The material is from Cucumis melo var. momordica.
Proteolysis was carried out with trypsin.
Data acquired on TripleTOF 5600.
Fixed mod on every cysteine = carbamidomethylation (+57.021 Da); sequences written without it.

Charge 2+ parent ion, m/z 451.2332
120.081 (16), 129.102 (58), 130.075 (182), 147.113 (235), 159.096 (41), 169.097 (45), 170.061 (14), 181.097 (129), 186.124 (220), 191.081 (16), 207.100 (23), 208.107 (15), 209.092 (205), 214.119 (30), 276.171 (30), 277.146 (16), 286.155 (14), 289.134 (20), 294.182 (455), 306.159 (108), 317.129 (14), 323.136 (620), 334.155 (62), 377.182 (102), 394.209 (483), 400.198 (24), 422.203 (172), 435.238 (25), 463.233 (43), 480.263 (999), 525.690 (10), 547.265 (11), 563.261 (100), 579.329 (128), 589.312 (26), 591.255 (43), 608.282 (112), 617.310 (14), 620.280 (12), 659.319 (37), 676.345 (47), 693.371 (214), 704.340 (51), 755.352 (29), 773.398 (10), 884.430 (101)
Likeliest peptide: [Gln->pyro-Glu]-QPNVWFK
Estimated probability: 0.99
Could also be: none
Modifications: cyclisation to pyroglutamate on the N-terminus | Elemental formula: C45H60N10O10 | Monoisotopic mass: 900.4494 Da | Backbone bonds with an ion: 5 of 6 | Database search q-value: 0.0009 | Observed mass: 900.452 Da | Order not fixed by the main ion series: Q1-P2
Peak annotations: immonium F at 120.08; y(1)-H2O at 129.10; y(1) at 147.11; a(2) at 181.10; NV-CO internal at 186.12; b(2)-H2O at 191.08; b(2) at 209.09; NV internal at 214.12; y(2)-H2O at 276.17; VW internal at 286.16; y(2) at 294.18; WF-CO internal at 306.16; b(3) at 323.14; WF internal at 334.16; a(4) at 394.21; NVW internal at 400.20; b(4) at 422.20; y(3)-NH3 at 463.23; y(3) at 480.26; NVWF internal at 547.27; y(4) at 579.33; b(5)-NH3 at 591.26; b(5) at 608.28; y(5)-NH3 at 676.35; y(5) at 693.37; b(6) at 755.35; y(6)-NH3 at 773.40